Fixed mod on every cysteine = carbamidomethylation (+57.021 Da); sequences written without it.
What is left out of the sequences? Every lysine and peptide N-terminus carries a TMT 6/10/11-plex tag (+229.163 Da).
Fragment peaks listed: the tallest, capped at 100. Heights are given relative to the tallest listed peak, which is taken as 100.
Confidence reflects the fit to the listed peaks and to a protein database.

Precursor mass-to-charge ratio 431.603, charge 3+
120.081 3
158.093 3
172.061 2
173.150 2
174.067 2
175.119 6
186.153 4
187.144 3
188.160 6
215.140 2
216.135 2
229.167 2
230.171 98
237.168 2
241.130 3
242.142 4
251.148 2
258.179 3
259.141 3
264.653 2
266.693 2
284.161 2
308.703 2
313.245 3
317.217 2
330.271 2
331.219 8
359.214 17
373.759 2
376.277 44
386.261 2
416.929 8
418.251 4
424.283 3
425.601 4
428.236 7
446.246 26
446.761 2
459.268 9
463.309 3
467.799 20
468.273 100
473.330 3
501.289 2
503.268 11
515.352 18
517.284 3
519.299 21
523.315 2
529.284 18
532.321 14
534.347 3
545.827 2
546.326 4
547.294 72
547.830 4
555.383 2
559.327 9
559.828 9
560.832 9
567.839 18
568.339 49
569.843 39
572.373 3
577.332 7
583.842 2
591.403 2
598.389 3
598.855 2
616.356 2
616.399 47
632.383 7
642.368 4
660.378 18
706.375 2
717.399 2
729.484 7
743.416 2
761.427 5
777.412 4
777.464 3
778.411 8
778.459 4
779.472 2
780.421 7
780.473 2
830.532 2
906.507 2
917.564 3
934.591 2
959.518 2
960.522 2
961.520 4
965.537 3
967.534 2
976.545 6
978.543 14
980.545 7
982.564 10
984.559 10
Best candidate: ESTITRK
Est. probability: 0.99
Elemental formula: C50[13C]8H103N13[15N]2O17
Calculated mass: 1291.7865 Da
Explained intensity: 50%
Bond coverage: 6 of 6
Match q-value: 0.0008
Protein's organism: Mus musculus
Order taken from the database: none
Annotation: 230.171 cleaved tag | 258.179 y2-NH3 2+ | 266.693 y2 2+ | 308.703 y3-NH3 2+ | 317.217 y3 2+ | 331.219 a1 | 359.214 b1 | 373.759 y4 2+ | 376.277 y1 | 418.251 a2 | 424.283 y5 2+ | 425.601 precursor-H2O 3+ | 428.236 b2-H2O | 446.246 b2 | 459.268 b6 2+ | 467.799 y6 2+ | 515.352 y2-NH3 | 519.299 a3 | 529.284 b3-H2O | 547.294 b3 | 616.399 y3-NH3 | 632.383 a4 | 642.368 b4-H2O | 660.378 b4 | 729.484 y4-NH3 | 743.416 b5-H2O | 761.427 b5 | 830.532 y5-NH3 | 917.564 y6-NH3 | 934.591 y6

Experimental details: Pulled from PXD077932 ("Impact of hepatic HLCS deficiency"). Organism: Mus musculus. Conditions of this sample: run type: fraction series; material: liver; genotype: Hlcs floxed; time: 24 h fasted; tmt mix: eGFP-injected control and iCre-injected Hlcs liver knockout; fraction: 1. Proteolysis: trypsin. Peptides were fragmented with HCD and the spectra were recorded on Orbitrap Fusion Lumos.